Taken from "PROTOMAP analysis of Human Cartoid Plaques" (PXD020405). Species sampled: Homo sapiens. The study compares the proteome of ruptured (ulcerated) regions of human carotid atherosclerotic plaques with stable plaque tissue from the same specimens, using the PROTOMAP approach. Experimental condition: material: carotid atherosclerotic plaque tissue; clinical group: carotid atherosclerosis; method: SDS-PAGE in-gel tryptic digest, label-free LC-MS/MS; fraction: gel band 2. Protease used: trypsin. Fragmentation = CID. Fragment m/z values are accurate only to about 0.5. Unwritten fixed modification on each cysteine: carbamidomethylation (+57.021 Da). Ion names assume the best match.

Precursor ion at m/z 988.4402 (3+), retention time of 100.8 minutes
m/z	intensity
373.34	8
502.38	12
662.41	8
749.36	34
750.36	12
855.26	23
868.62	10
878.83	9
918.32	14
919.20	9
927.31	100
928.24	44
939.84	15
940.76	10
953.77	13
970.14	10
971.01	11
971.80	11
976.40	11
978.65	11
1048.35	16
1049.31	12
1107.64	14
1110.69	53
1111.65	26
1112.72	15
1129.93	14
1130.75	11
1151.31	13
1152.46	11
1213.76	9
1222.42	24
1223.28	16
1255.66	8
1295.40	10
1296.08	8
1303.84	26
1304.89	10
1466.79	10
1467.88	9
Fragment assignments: y3 = 373.34 | y4 = 502.38 | y5 = 662.41 | y8 = 978.65 | y9 = 1107.64 | y15++ = 878.83 | y16++ = 927.31 | y20++ = 1129.93 | b8 = 868.62 | b11 = 1110.69 | b14 = 1466.79 | y22-H2O++ = 1213.76 | y13++ or y6 = 749.36 | b11 13C = 1111.65 | b14 13C = 1467.88
Leading candidate: SVAVYGQYGGQPCVGN(+0.98)AFETQSCEPTR
Reliability: probable
Other candidates: SVAVYGQYGGQPCVGNAFETQ(+0.98)SCEPTR (unlikely)
Modifications: deamidation on N16
Formula: C125H187N35O45S2
Calculated mass: 2962.2862 Da
Error: +4.2 ppm
Protein match: Complement component C7 (C7, P10643)
Residues: 51-77
Protein's organism: Homo sapiens
Neutral mass: 2962.299 Da